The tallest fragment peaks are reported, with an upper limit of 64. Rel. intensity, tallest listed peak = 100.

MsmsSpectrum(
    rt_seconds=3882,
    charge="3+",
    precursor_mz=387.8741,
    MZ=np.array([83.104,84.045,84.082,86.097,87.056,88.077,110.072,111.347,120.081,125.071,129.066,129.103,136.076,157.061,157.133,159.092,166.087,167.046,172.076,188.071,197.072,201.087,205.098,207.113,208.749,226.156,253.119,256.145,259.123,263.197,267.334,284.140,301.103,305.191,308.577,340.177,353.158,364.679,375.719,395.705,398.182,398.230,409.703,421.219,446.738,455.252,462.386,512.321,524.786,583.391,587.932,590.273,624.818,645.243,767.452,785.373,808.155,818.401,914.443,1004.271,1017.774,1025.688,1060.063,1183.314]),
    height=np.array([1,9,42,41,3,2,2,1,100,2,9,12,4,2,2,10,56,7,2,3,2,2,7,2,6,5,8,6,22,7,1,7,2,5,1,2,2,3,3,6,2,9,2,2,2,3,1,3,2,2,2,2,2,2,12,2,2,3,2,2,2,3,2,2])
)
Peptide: KPKSAPWNSF
P(correct): 0.99
Modifications: none | Elemental formula: C55H80N14O14 | Monoisotopic mass: 1160.5978 Da | Precursor error: +2.3 ppm | Bonds covered: 6 of 9 | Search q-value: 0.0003 | Protein match: Survival motor neuron protein (SMN1, Q16637) | Position in protein: 184-193 | Species: Homo sapiens | Measured neutral mass: 1160.600 Da
Fragment matches:
imm(F) 120.081
y1 166.087
imm(K-NH3) 84.082
imm(W) 159.092
b7 2+ 398.230
y2 253.119
internal PW 284.140
internal PW-CO 256.145
b6 2+ 305.191
b2 226.156
imm(N) 87.056
b5 512.321
b8 2+ 455.252
b8-NH3 2+ 446.738
internal PWN 398.182

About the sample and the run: The sample was sourced from Homo sapiens. Recorded for this sample: material: lung tumor tissue; clinical group: non-small cell lung carcinoma; extract: MHC class I immunoprecipitation (W6/32), eluted peptides. These are peptides measured without any protease digest. Source instrument: orbitrap.